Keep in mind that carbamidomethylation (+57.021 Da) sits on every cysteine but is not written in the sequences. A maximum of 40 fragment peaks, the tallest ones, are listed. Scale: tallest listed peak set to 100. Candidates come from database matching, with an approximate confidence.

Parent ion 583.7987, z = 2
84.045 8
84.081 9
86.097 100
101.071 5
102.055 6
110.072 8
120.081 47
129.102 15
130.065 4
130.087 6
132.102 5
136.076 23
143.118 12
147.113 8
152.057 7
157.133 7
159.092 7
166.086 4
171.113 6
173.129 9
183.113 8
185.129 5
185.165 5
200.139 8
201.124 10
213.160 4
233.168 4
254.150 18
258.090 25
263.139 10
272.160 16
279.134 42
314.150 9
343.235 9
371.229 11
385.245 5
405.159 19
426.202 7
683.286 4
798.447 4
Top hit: VTAVIPCFPY
ID confidence: 99%
Modified residues: only the fixed ones
Mass error: -1.1 ppm
Matched intensity: 73%
Bond coverage: 6 of 9
Neutral mass: 1165.583 Da
Order taken from the database: V1-T2, P6-C7, P9-Y10
Marked peaks: 86.097: Imm-L/I, 120.081: Imm-F, 136.076: Imm-Y, 143.118: internal AV-28, 171.113: internal AV, 173.129: a2, 183.113: b2-18, 185.165: internal VI-28, 201.124: b2, 213.160: internal VI, 254.150: b3-18, 258.090: internal PC, 272.160: b3, 279.134: y2, 343.235: a4, 371.229: b4, 385.245: internal TAVI, 405.159: internal PCF, 426.202: y3, 683.286: y5

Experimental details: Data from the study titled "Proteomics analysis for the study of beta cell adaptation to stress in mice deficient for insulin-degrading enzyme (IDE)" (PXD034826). The analysed material came from Mus musculus. Islets (~100 per mouse) lysed in RIPA, ethanol-precipitated, reduced/alkylated (TCEP/CAA), trypsin digested; nanoLC on 50 cm C18 column, 180 min gradient, Q Exactive Plus, top-10 data-dependent HCD, triplicate injections. The sample: strain: NOD; material: pancreatic islets. The proteins were cleaved with trypsin. Where isotope peaks gave a fragment's charge, it was converted to its singly charged m/z.